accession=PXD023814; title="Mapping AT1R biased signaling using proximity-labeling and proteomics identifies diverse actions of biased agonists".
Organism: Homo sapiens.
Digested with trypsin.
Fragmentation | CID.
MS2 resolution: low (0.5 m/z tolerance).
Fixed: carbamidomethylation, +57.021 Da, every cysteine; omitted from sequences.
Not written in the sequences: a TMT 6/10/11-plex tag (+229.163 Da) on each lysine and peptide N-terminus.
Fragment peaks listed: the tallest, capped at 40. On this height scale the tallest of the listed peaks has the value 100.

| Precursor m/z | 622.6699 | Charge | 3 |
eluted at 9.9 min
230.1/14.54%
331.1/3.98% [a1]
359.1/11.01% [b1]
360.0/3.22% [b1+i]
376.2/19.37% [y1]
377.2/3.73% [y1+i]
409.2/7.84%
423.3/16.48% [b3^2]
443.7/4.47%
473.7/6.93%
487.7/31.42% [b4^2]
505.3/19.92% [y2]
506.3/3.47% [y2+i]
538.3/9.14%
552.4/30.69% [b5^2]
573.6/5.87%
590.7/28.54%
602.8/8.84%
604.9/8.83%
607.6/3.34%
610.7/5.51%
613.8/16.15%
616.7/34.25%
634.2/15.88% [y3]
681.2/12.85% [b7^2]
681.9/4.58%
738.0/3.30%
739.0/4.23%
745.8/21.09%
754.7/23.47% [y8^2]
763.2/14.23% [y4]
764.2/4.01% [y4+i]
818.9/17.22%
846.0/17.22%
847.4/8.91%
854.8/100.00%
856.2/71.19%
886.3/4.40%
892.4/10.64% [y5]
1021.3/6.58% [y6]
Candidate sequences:
1. EKEEEEEEK, probability 0.99
Mods: only the fixed ones
Chemical formula: C71[13C]12H135N14[15N]3O30
Mass error: +0.2 ppm
Matched intensity: 36%
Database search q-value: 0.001
Protein match: Caldesmon (CALD1, Q05682)
Location: 189-197